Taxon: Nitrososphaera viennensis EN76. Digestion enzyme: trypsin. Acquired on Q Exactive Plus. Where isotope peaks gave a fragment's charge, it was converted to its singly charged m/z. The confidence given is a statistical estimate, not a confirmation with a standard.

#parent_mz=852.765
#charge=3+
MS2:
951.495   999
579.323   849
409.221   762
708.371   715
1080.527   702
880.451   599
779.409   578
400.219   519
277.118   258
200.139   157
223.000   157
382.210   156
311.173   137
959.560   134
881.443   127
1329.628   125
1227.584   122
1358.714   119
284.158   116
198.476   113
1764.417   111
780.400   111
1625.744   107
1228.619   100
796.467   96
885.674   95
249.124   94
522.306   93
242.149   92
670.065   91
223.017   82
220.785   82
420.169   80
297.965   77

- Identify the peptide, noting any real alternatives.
  AVASAISTLVDEATFEATAEGISFR - 99%

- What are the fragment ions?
    242.149 b3
  249.124 int TF
  277.118 int FE
  311.173 b4-H2O
  382.210 b5-H2O
  400.219 b5
  409.221 y3
  522.306 y4
  579.323 y5
  708.371 y6
  779.409 y7
  796.467 b9-H2O
  880.451 y8
  951.495 y9
  1080.527 y10
  1227.584 y11
  1228.619 b13
  1625.744 y15-H2O

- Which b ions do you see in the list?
  b3, b5 and b13.